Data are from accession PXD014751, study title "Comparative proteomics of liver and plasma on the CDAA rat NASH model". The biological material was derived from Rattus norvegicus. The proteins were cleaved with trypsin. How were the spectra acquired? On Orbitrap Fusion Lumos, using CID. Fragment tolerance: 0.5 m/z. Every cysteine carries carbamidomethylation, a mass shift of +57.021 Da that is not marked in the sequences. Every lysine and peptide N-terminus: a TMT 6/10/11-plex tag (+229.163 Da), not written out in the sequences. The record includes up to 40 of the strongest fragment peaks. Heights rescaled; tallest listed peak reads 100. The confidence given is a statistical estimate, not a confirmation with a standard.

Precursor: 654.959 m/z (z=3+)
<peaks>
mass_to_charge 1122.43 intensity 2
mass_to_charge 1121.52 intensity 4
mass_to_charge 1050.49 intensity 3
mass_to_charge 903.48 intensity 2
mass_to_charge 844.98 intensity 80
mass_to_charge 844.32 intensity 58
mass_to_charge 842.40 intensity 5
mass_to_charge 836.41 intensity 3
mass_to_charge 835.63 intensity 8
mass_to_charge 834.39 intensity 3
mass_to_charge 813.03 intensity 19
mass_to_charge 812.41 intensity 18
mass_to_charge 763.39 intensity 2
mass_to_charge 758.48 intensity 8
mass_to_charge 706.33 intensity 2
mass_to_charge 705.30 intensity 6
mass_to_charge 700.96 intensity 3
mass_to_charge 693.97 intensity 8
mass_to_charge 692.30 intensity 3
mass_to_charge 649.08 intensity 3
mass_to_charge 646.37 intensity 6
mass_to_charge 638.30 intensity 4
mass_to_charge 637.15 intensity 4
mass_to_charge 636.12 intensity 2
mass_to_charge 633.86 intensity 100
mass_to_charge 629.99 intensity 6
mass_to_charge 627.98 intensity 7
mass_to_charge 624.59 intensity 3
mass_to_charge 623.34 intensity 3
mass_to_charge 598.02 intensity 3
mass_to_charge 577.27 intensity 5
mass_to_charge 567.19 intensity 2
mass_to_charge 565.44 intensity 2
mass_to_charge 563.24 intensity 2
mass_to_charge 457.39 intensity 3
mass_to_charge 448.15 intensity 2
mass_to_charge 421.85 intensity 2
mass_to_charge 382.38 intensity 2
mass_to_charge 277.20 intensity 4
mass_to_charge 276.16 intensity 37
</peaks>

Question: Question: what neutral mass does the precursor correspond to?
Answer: 1961.855 Da, from (m/z − 1.00728) × 3.

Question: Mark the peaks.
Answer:
m/z 276.16: y2
m/z 577.27: y5
m/z 705.30: y6
m/z 842.40: y7
m/z 421.85: y7(2+)
m/z 457.39: y8(2+)
m/z 700.96: y13(2+)
m/z 563.24: b3
m/z 692.30: b4
m/z 763.39: b5
m/z 834.39: b6
m/z 1050.49: b8
m/z 1121.52: b9
m/z 629.99: b10(2+)
m/z 693.97: b11(2+)
m/z 844.32: b14(2+)
m/z 903.48: b7-H2O
m/z 835.63: b14-H2O(2+)
m/z 706.33: y6 isotope
m/z 1122.43: b9 isotope

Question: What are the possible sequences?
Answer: M[Oxidation]ADEAASEAHQEGDTR (0.99)

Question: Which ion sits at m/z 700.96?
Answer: What appears at m/z 700.96 is y13(2+), namely the last 13 residues (EAASEAHQEGDTR), charge 2+.